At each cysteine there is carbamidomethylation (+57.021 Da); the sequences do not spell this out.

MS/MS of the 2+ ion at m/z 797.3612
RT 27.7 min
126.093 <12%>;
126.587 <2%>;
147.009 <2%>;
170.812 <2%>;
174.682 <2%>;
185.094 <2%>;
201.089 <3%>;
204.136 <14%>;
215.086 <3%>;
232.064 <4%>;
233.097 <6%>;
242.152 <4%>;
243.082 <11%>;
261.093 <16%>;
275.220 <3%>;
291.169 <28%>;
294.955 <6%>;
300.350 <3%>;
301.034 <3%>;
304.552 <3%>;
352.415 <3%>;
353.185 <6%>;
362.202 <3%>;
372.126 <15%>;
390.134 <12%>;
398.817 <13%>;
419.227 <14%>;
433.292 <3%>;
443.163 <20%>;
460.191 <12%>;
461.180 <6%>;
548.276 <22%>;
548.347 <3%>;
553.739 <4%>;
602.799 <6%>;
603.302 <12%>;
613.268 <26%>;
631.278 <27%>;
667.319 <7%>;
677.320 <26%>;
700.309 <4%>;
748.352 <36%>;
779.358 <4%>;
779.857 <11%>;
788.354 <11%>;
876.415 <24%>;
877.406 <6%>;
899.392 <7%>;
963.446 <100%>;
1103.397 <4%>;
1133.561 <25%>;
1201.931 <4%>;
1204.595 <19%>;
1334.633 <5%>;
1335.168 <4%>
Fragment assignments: 204.14 y2 +GK | 291.17 y3 +S | 362.20 y4 +A | 419.23 y5 +G | 548.28 y6 +E | 677.32 y7 +E | 748.35 y8 +A | 876.42 y9 +Q | 963.45 y10 +S | 1133.56 y11 +K(+42.01) | 1204.60 y12 +A | 602.80 y12(2+) | 667.32 y13(2+) +E | 261.09 b2 +EM | 390.13 b3 +E | 461.18 b4 +A | 631.28 b5 +K(+42.01) | 243.08 b2-H2O | 372.13 b3-H2O | 443.16 b4-H2O | 613.27 b5-H2O | 700.31 b6-H2O | 899.39 b8-H2O | 233.10 a2 | 788.35 p-H2O(2+) | 201.09 EA internal | 242.15 AK(+42.01) internal | 126.09 K(ac)-NH3 immonium
First choice: EMEAK(+42.01)SQAEEGASGK 0.99
Mods: acetylation on K5
Formula: C63H104N18O28S
Bond coverage: 12 of 14
From protein: Dual specificity calcium/calmodulin-dependent 3',5'-cyclic nucleotide phosphodiesterase 1C (PDE1C, Q14123)
Protein positions: 549-563
Taxon: Homo sapiens
Precursor neutral mass: 1592.708 Da
Order not shown by the fragments: E1-M2, G14-K15

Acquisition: Biological source: Homo sapiens. Peptides were generated by digestion with trypsin. For these spectra the fragmentation method was HCD.